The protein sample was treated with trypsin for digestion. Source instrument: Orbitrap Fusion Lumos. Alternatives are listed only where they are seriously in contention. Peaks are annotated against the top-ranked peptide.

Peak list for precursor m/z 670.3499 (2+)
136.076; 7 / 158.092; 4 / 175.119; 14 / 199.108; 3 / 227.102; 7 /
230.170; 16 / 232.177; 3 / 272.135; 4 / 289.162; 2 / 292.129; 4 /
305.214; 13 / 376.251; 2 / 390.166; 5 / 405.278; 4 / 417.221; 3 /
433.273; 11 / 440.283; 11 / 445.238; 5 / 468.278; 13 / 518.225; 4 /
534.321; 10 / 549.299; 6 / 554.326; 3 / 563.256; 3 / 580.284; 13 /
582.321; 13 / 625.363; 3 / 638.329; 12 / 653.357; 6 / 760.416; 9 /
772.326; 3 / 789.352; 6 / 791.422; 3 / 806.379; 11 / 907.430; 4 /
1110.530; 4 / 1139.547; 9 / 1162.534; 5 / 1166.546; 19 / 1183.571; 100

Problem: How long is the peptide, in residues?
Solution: The peptide is 8 residues long.

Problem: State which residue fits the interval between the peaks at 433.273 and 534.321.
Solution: Measured gap 101.048 versus residue mass 101.048: a match to threonine (T).

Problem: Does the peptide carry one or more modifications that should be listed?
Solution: Yep: a TMTpro tag on the N-terminus.

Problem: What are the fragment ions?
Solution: 136.08: immonium Y; 158.09: y1-NH3+; 175.12: y1+; 272.14: y2-NH3+; 289.16: y2+; 305.21: intact tag; 390.17: internal-PEY; 405.28: a1+; 417.22: y3+; 433.27: b1+; 518.23: internal-PEYQ; 534.32: b2+; 563.26: y4-NH3+; 580.28: y4+; 760.42: b4+; 789.35: y6-NH3+; 806.38: y6+; 907.43: y7+

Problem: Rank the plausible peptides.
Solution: (tmtpro)-QTPEYQNR - 99%

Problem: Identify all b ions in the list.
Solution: b1, b2 and b4.